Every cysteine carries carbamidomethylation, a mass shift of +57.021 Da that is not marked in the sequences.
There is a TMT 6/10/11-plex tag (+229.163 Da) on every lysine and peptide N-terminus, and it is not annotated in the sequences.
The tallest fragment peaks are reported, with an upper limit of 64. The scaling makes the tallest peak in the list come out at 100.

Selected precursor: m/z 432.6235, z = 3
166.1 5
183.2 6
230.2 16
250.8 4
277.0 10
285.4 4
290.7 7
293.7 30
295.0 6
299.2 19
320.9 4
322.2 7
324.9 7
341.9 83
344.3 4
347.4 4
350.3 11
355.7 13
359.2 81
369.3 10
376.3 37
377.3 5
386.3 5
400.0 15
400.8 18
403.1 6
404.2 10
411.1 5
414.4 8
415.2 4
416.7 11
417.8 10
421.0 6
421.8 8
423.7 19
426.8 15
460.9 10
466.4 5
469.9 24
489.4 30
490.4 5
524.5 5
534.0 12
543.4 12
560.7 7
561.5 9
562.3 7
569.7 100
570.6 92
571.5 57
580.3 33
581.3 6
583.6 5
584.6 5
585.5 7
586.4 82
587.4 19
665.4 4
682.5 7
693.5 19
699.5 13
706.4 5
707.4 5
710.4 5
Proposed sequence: RPNLPLK
Confidence: moderate
Alternative assignments: -
Neutral mass: 1294.849 Da
Peak labels:
y1	376.3
y2	489.4
y3	586.4
y3^2	293.7
y4	699.5
y4^2	350.3
b1	386.3
b3^2	299.2
b4	710.4
b4^2	355.7
b5^2	404.2
b6^2	460.9
b3-17	580.3
precursor-18^3	426.8
y1+i	377.3
y2+i	490.4
b3-17+i	581.3
y3+i	587.4

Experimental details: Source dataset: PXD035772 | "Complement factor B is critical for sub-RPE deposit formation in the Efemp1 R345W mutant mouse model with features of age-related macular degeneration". The material is from Mus musculus. Protease for the digest: trypsin. Instrument used: Orbitrap Fusion Lumos. Fragmentation used: CID. Fragments were measured at unit resolution, so match them within 0.5 m/z.